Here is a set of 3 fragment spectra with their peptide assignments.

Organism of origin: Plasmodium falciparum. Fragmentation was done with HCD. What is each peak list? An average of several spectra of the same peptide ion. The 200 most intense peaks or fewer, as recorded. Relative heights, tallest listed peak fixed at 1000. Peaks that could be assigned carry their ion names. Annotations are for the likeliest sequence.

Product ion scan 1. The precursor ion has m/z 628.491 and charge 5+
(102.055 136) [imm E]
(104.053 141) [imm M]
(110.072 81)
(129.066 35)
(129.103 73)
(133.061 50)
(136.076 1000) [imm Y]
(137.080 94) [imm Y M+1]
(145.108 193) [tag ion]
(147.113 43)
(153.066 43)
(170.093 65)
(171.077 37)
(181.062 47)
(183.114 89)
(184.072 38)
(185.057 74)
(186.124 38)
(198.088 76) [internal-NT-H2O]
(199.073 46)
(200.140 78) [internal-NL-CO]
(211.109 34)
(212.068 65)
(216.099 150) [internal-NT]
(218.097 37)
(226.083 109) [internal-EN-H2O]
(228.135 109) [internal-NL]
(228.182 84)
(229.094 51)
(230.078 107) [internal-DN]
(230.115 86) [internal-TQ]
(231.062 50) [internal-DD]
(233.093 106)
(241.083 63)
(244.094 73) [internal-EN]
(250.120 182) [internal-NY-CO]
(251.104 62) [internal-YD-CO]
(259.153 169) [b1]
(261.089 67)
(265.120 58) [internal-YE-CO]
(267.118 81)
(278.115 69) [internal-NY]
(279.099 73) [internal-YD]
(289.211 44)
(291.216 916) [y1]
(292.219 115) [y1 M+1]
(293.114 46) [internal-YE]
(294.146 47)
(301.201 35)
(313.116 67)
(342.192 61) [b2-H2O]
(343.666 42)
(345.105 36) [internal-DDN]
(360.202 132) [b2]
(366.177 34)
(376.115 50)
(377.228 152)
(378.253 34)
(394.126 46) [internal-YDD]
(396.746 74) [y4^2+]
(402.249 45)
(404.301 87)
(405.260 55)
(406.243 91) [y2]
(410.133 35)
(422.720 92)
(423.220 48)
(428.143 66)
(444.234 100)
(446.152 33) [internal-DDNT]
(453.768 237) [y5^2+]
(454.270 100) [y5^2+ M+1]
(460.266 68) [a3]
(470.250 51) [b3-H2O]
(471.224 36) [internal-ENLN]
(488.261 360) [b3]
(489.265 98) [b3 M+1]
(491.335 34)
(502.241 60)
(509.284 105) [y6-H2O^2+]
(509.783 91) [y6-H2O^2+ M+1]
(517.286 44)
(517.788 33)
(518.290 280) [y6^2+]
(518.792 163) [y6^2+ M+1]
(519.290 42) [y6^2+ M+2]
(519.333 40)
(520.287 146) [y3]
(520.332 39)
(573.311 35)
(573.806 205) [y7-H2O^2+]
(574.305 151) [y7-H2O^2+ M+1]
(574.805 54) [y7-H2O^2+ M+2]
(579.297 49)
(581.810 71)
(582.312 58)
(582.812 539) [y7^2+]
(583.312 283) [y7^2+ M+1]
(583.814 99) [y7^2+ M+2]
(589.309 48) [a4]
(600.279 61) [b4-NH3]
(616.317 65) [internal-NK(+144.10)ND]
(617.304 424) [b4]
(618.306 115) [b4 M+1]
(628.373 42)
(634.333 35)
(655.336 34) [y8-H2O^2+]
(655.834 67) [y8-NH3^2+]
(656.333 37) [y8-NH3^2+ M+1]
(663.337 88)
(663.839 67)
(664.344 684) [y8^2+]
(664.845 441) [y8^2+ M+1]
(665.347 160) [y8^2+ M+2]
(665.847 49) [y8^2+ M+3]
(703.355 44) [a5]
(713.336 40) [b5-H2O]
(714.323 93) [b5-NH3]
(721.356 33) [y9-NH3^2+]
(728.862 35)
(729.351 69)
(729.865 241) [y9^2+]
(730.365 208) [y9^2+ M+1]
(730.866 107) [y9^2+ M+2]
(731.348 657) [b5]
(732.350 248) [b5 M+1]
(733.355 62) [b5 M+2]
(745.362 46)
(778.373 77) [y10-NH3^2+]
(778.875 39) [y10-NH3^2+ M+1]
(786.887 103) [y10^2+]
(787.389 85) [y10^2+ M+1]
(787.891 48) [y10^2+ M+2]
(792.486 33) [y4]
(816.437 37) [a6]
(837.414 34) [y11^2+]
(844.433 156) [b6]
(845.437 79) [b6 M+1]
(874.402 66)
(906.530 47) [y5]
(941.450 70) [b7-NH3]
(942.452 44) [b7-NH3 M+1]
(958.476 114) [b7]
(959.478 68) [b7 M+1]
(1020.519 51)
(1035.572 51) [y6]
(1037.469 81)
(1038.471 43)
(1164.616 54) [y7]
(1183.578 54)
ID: (+144.10)-NTQENLNYDDNTNMYEENK(+144.10)NDK(+144.10) [0.99]

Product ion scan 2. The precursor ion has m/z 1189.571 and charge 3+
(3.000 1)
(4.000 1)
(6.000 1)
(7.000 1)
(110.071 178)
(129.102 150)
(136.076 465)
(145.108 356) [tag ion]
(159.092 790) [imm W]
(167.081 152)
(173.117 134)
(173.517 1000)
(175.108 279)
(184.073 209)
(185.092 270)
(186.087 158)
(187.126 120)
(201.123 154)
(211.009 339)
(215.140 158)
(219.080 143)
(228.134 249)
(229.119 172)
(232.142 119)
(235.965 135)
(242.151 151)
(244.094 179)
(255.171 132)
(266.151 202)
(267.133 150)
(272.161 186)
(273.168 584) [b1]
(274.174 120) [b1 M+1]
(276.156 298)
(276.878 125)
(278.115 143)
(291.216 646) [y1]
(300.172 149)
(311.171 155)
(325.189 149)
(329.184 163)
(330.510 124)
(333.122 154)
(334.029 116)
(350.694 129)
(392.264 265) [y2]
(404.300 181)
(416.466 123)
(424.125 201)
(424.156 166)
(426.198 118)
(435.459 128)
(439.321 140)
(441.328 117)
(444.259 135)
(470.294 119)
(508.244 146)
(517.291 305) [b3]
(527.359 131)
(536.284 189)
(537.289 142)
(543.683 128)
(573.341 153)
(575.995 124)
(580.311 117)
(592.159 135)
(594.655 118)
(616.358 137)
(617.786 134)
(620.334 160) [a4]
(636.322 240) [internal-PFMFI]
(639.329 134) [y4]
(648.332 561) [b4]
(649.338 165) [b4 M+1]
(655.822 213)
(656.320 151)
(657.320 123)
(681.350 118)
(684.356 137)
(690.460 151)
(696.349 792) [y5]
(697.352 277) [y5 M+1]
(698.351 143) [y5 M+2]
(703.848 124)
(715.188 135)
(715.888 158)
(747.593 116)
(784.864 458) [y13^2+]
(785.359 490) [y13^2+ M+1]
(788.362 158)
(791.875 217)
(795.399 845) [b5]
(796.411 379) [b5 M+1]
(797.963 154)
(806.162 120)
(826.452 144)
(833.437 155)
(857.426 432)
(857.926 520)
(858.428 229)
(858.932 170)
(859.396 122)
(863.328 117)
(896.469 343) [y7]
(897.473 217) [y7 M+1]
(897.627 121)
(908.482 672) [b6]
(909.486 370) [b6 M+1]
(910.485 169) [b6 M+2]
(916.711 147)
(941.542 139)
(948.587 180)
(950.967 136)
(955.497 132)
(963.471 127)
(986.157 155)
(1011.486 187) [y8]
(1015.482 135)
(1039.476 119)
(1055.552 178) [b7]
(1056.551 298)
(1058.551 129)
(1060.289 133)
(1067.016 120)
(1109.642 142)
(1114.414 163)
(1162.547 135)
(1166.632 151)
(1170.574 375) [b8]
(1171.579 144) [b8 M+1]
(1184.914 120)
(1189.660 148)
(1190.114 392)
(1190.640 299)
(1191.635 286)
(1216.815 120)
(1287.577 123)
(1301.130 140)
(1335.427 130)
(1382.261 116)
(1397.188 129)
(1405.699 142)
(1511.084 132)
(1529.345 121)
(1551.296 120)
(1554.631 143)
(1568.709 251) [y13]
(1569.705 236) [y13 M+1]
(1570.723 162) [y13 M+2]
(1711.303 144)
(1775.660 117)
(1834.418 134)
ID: (+144.10)-QPFMFIFDTGSANLWVPSVNC(+57.02)DSIGC(+57.02)STK(+144.10) [0.99]

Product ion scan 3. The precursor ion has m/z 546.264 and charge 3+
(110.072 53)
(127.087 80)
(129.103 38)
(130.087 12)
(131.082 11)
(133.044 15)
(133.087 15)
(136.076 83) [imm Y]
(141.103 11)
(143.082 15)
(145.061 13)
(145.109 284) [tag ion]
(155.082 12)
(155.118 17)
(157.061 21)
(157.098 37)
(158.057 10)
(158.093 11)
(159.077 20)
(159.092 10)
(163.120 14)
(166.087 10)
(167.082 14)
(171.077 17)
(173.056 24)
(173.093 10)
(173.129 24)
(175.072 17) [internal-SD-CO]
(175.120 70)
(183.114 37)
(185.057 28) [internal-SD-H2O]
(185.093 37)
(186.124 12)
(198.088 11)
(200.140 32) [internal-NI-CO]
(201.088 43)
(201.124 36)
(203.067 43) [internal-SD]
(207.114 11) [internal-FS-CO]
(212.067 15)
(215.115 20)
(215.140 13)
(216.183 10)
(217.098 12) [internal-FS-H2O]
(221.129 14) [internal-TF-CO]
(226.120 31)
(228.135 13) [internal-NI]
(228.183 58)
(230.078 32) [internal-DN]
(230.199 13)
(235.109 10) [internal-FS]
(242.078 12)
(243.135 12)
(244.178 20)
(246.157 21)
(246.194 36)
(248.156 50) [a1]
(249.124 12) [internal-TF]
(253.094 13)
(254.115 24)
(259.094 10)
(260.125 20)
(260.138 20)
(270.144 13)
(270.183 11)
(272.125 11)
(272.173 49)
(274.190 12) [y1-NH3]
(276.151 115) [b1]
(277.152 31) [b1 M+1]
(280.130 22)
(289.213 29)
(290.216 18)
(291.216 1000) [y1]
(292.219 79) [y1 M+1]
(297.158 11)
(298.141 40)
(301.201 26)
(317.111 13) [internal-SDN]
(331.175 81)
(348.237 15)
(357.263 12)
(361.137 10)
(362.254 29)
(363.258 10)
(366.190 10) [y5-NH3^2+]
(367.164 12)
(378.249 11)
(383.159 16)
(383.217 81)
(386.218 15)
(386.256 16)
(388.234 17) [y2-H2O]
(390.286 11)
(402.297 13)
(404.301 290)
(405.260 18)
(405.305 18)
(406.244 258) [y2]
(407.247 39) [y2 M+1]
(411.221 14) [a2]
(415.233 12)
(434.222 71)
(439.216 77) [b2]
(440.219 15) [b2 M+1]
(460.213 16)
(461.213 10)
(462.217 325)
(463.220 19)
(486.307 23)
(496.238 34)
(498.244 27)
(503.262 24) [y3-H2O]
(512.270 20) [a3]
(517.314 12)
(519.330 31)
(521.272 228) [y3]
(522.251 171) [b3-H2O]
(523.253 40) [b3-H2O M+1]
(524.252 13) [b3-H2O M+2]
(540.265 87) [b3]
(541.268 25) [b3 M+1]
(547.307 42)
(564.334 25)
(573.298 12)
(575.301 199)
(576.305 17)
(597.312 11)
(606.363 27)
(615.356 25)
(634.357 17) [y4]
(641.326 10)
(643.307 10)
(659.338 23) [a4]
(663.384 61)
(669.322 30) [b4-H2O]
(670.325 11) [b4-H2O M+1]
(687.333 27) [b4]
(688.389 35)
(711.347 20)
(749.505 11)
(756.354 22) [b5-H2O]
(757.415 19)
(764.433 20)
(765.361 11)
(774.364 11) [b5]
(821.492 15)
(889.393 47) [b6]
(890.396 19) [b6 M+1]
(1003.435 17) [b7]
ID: (+144.10)-MYTFSDNIDDK(+144.10) [0.99]